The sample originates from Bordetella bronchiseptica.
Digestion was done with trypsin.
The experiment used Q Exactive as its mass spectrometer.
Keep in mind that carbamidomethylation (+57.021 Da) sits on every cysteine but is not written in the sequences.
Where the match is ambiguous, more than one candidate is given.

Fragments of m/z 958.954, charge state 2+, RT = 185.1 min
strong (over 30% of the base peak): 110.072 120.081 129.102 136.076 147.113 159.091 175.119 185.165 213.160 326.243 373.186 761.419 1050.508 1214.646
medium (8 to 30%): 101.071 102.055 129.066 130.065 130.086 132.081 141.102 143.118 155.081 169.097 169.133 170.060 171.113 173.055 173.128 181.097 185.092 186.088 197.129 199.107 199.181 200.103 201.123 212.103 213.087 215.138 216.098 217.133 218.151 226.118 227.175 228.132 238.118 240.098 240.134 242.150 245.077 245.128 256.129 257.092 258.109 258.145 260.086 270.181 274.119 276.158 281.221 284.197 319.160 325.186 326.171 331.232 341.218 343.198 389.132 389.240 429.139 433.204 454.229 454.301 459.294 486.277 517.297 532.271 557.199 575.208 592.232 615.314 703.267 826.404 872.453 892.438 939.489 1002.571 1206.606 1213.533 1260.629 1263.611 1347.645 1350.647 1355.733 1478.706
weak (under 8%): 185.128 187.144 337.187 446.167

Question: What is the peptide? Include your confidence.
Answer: WSGDEQPDLQPFQIEK
Conf.: 99%

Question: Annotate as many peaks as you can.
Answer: y1+ (147.11); y2+ (276.16); y3+ (389.24); y4+ (517.30); y6+ (761.42); y8+ (1002.57); y10+ (1214.65); b2+ (274.12); b4+ (446.17); b5+ (575.21); b6+ (703.27); y1-H2O+ (129.10); y1-NH3+ (130.09); y2-H2O+ (258.15); y7-NH3+ (872.45); b5-H2O+ (557.20); internal SGD (260.09); internal PDL (326.17); internal QPF (373.19); internal SGDE (389.13); internal QPDL (454.23); internal PFQIE (615.31); imm Q (101.07); imm E (102.06); imm F (120.08); imm W (159.09)

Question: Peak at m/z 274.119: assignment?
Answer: The signal at m/z 274.119 is annotated b2+: the first 2 residues (WS), charge 1+.